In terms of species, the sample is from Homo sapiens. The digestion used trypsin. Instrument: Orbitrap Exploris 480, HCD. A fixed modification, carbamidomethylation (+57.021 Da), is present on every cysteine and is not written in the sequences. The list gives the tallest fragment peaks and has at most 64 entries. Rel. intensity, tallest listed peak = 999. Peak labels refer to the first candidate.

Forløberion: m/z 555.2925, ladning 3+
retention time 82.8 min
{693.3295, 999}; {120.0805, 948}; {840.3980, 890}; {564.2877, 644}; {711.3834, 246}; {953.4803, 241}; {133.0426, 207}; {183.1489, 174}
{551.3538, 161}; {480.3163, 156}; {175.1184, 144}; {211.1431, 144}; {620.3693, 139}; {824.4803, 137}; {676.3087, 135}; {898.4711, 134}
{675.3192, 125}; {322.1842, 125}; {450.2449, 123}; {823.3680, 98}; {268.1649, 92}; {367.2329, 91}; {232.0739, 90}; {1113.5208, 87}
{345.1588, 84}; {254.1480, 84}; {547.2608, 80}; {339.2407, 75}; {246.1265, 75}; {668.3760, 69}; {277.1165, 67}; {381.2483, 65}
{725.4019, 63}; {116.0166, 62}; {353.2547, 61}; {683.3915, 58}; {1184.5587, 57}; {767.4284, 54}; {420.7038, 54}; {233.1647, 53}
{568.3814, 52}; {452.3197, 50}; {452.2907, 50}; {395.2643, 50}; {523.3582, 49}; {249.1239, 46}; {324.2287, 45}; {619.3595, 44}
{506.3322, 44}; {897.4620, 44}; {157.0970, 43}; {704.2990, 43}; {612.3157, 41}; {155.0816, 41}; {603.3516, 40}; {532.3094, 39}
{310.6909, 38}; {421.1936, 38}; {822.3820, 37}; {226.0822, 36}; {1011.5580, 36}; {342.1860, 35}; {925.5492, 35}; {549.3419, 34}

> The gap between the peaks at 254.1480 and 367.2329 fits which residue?
With a residue mass of 113.0841, leucine or isoleucine (L/I) matches the gap of 113.0849.

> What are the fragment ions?
693.3295,y5
120.0805,imm F
840.3980,y6
564.2877,y4
711.3834,b7
953.4803,y7
133.0426,imm C(cam)
183.1489,int PL-CO
551.3538,b6
480.3163,b5
175.1184,y1
211.1431,int PL
676.3087,y5-NH3
675.3192,y5-H2O
322.1842,y2
450.2449,y3
823.3680,y6-NH3
268.1649,int GPL
367.2329,b4
232.0739,int AC
1113.5208,y8
345.1588,int LAC
254.1480,b3
547.2608,y4-NH3
339.2407,a4
668.3760,int PLLACL
277.1165,int FE
381.2483,int GPLL
683.3915,a7
1184.5587,y9
420.7038,y6 2+
452.3197,a5
395.2643,int PLLA
523.3582,a6
249.1239,int FE-CO
324.2287,int PLL
157.0970,b2
155.0816,int GP
822.3820,y6-H2O

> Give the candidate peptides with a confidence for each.
VGPLLACLFENQFR
Confidence in the match: 99%
Alternative assignments: n/a

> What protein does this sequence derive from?
Eosinophil peroxidase (EPX, P11678), residues 629 to 642.

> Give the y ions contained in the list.
y1, y2, y3, y4, y5, y6, y7, y8 and y9.

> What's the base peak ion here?
Identity of m/z 693.3295: y5 - the last 5 residues (ENQFR), charge 1+.

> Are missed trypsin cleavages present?
No.